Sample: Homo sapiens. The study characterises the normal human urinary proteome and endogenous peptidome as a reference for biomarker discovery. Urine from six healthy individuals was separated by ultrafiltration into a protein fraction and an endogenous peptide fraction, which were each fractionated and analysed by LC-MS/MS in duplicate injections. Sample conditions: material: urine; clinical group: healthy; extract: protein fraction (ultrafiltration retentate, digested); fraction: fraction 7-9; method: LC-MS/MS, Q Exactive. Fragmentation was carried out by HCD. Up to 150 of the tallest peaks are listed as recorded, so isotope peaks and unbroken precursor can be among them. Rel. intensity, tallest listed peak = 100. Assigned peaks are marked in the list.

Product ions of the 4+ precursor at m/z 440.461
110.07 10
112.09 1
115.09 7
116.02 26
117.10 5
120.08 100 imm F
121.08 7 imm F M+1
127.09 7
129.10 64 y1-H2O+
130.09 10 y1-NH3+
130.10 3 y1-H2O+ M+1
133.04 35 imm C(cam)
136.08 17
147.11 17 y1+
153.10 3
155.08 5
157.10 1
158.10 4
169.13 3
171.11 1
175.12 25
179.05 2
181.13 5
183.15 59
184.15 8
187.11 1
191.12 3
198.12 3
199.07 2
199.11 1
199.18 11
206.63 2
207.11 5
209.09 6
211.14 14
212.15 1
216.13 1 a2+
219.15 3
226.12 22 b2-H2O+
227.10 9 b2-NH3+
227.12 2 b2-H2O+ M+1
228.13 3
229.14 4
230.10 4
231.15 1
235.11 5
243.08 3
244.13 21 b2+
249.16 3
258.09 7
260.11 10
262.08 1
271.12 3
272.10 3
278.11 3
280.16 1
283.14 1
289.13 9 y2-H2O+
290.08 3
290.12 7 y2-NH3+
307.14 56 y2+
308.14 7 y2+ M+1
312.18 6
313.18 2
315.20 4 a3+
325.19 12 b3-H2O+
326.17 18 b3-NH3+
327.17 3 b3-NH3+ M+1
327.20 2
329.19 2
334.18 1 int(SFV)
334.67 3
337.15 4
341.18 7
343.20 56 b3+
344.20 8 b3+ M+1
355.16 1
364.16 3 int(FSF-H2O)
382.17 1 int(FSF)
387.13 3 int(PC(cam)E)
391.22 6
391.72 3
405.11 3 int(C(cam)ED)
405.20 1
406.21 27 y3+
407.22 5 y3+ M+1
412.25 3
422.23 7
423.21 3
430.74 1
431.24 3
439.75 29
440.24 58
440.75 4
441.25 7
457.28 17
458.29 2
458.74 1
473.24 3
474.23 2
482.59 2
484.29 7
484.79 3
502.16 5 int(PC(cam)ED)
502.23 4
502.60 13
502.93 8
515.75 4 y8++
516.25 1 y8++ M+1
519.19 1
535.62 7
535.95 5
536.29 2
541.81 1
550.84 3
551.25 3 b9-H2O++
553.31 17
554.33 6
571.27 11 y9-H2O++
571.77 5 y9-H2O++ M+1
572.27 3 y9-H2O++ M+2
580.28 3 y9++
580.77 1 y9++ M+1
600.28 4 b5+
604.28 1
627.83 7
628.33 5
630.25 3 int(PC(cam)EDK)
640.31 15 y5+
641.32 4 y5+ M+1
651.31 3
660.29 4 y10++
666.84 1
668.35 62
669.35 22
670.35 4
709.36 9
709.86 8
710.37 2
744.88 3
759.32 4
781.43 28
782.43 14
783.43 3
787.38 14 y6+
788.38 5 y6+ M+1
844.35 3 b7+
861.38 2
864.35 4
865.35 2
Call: KDVPC(cam)EDKFSFVC(cam)K
Match probability: 99%
Mods: carbamidomethylation on C5 and carbamidomethylation on C13
Calculated monoisotopic mass: 1757.8117 Da
Cleavages seen: 11 of 13
Source protein: Lithostathine-1-alpha (REG1A, P05451)
Neutral mass: 1757.815 Da
Residues whose order the peaks leave open: K1-D2, S10-F11